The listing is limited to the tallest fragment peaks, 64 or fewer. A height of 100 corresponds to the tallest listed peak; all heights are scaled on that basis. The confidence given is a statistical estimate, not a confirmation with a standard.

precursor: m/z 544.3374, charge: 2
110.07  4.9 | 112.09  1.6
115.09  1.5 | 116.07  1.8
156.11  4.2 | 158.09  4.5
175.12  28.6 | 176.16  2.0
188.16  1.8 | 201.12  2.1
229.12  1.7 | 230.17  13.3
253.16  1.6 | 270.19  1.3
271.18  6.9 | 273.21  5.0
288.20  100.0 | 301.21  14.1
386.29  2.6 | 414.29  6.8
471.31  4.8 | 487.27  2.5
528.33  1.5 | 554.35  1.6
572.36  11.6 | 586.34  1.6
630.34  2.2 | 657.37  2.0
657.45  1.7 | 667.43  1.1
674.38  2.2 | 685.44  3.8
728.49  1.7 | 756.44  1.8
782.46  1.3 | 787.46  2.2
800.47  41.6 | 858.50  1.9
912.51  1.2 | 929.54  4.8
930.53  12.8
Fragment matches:
175.12: y1 +R
288.20: y2 +I
674.38: y6
787.46: y7 +L
301.21: b1 +(+229.16)-A
414.29: b2 +L
471.31: b3 +G
572.36: b4 +T
685.44: b5 +I
800.47: b6 +D
158.09: y1-NH3
270.19: y2-H2O
271.18: y2-NH3
554.35: b4-H2O
667.43: b5-H2O
782.46: b6-H2O
273.21: a1
386.29: a2
657.45: a5
201.12: internal ID-CO
229.12: internal ID
112.09: imm. R-NH3
230.17: tag ion
Suggested sequence: (+229.16)-ALGTIDIR
Match confidence: 99%
Modifications: a TMT 6/10/11-plex tag on the N-terminus
Chemical formula: C45[13C]4H87N12[15N]O14
Calculated monoisotopic mass: 1086.6600 Da
Intensity explained: 83%
Backbone bonds with an ion: 7 of 7
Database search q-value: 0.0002
Precursor neutral mass: 1086.660 Da
Stretches of unproven order: none

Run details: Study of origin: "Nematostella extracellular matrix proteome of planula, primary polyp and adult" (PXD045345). The origin of the sample is Nematostella vectensis. The sample: material: decellularized mesoglea (extracellular matrix). Peptides were produced with trypsin as the protease. MS instrument: Q Exactive.